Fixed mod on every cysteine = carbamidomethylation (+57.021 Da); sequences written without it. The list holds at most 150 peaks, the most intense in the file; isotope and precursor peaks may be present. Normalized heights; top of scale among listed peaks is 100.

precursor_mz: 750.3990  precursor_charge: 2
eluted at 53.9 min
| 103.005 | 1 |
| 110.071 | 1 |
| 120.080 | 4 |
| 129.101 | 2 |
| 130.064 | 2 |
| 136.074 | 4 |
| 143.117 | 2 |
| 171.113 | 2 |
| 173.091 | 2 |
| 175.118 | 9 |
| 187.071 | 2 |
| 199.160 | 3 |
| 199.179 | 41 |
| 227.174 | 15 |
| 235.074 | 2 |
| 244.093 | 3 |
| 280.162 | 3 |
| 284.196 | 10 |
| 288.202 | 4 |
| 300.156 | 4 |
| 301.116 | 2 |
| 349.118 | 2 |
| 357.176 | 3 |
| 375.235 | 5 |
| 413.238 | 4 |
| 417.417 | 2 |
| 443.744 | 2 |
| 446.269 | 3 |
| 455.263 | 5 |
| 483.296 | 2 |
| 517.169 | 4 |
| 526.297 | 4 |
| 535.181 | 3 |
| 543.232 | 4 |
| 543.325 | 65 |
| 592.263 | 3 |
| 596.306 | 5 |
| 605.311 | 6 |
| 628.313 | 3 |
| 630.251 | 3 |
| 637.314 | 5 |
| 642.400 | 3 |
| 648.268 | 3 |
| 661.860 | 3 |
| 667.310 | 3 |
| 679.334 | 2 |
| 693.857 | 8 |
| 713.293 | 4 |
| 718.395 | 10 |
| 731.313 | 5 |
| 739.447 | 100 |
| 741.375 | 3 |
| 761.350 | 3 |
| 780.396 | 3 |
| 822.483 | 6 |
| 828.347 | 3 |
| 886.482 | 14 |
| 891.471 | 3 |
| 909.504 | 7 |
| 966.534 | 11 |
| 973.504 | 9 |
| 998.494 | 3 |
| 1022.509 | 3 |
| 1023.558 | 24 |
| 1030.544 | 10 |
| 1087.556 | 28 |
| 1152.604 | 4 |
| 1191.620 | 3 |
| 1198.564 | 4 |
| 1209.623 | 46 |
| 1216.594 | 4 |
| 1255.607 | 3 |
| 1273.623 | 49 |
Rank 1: IIGEGGSM[Oxidation]PVPASLR
Probability: 99%
Mods: oxidation on M8
Monoisotopic mass: 1498.7814 Da
Precursor mass error: +1.4 ppm
Matched intensity: 85%
Cleavages seen: 14 of 14
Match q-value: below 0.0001
Protein match: Transmembrane protein (TGME49_253370, S8GTD8)
Location: 1743-1757
Peak assignments: 175.118: y1, 288.202: y2, 375.235: y3, 446.269: y4, 543.325: y5, 642.400: y6, 739.447: y7, 886.482: y8, 443.744: y8++, 973.504: y9, 1030.544: y10, 1087.556: y11, 1216.594: y12, 1273.623: y13, 637.314: y13++, 693.857: y14++, 227.174: b2, 284.196: b3, 413.238: b4, 761.350: b8, 526.297: y5-NH3, 822.483: y8-CH4SO, 966.534: y10-CH4SO, 1023.558: y11-CH4SO, 1152.604: y12-CH4SO, 1209.623: y13-CH4SO, 1255.607: y13-H2O, 605.311: y13-CH4SO++, 628.313: y13-H2O++, 661.860: y14-CH4SO++, 596.306: b7-H2O, 199.179: a2, 718.395: parent-CH4SO++, 143.117: int. IG-CO, 171.113: int. IG, 187.071: int. GE, 235.074: int. SM[Oxidation], 244.093: int. GEG, 300.156: int. IGE, 301.116: int. GEGG, 349.118: int. GGSM[Oxidation], 357.176: int. IGEG

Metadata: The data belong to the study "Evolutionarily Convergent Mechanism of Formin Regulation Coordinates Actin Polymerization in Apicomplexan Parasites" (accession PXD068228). Sample: Toxoplasma gondii ME49. Sample details: strain: ME49; extract: in-gel tryptic digest. The proteins underwent trypsin digestion. The measurements were made on Orbitrap Eclipse.